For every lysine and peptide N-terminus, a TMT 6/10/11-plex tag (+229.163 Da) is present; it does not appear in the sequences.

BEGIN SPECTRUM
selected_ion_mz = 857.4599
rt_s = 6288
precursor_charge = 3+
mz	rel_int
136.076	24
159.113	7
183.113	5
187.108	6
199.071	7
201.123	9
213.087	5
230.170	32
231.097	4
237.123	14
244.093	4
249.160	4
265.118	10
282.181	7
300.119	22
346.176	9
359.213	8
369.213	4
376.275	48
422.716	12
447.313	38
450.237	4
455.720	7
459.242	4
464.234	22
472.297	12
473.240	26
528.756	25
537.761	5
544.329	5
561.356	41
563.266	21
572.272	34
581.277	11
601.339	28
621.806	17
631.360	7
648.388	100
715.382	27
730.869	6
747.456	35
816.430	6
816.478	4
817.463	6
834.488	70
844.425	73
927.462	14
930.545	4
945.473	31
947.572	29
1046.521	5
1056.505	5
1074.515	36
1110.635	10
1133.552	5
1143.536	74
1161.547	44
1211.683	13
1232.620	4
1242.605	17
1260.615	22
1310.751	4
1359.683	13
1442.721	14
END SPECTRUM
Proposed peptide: ELENETESVVTYLSVSNAK (high)
Modifications: only the fixed ones; Formula: C106[13C]8H186N24[15N]2O40; Calculated mass: 2569.3529 Da; Mass error: +1.9 ppm; Intensity explained: 80%; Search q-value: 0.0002; Protein match: Probable transaldolase (Taldo, Q9W1G0); Protein positions: 262-280; Organism: Drosophila melanogaster; Neutral mass: 2569.358 Da
Assigned peaks: 136.076 = Y immonium, 159.113 = internal SV-CO, 183.113 = internal VT-H2O, 187.108 = internal SV, 201.123 = internal VT, 213.087 = internal ET-H2O, 230.170 = tag ion, 231.097 = internal ET, 237.123 = internal TY-CO, 244.093 = internal EN, 265.118 = internal TY, 359.213 = b1, 376.275 = y1, 447.313 = y2, 472.297 = b2, 544.329 = y3-NH3, 561.356 = y3, 601.339 = b3, 631.360 = y4-NH3, 648.388 = y4, 715.382 = b4, 747.456 = y5, 816.430 = a5, 816.478 = y6-H2O, 817.463 = y6-NH3, 834.488 = y6, 844.425 = b5, 927.462 = b6-H2O, 930.545 = y7-NH3, 945.473 = b6, 947.572 = y7, 1046.521 = a7, 1056.505 = b7-H2O, 1074.515 = b7, 1110.635 = y8, 1133.552 = a8, 1143.536 = b8-H2O, 1161.547 = b8, 1211.683 = y9, 1232.620 = a9, 1242.605 = b9-H2O, 1260.615 = b9, 1310.751 = y10, 1359.683 = b10, 1442.721 = b11-H2O

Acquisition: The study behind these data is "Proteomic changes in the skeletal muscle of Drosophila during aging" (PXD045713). Organism: Drosophila melanogaster. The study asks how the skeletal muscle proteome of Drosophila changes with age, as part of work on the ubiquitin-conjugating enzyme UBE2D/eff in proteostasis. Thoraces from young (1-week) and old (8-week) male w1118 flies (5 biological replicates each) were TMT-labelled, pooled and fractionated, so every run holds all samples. Recorded for this sample: run type: fraction series; strain: w1118; material: thorax (skeletal muscle), male; mixed conditions: age 1 week and 8 weeks; fraction: 12. Proteolysis: trypsin. Fragmentation was carried out by HCD, with Orbitrap Fusion as the instrument.